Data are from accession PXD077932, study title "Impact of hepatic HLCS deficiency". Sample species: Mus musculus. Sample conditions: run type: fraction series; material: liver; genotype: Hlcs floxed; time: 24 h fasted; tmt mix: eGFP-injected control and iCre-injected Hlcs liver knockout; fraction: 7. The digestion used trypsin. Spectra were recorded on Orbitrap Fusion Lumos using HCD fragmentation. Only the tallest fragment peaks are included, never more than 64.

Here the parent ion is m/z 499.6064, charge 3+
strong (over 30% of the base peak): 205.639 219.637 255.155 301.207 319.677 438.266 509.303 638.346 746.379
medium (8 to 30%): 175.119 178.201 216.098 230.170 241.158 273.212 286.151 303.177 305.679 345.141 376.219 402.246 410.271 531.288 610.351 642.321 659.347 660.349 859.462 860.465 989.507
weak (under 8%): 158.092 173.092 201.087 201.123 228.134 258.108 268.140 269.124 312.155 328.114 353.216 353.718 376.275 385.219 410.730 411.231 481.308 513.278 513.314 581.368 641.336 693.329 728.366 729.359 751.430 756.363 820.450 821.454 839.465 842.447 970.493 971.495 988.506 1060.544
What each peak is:
- 438.266: b_2
- 219.637: b_2^2
- 746.379: y_6
- 319.677: b_4^2
- 638.346: b_4
- 255.155: b_3^2
- 509.303: b_3
- 301.207: b_1
- 175.119: y_1
- 531.288: y_4
- 402.246: y_3
- 859.462: y_7
- 659.347: y_5
- 286.151: y_2-NH3
- 642.321: y_5-NH3
- 410.271: a_2
- 303.177: y_2
- 230.170: whole tag
- 376.219: b_5^2
- 610.351: a_4
- 345.141: int(SQE)
- 273.212: a_1
- 216.098: int(SQ)
- 988.506: y_8
- 481.308: a_3
- 729.359: y_6-NH3
- 201.087: int(AE)
- 173.092: int(AE-CO)
- 751.430: b_5
- 158.092: y_1-NH3
- 820.450: b_6-H2O
- 258.108: int(QE)
- 728.366: y_6-H2O
- 385.219: y_3-NH3
- 410.730: b_6-H2O^2
- 641.336: y_5-H2O
- 970.493: y_8-H2O
- 513.278: y_4-H2O
- 201.123: int(LS)
- 228.134: int(VQ)
ID: [TMT6plex]-AHAELSQEVQR
Confidence: 99%
Chemical formula: C60[13C]4H106N19[15N]O21
Mass error: +1.9 ppm
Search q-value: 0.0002
Order not shown by the fragments: none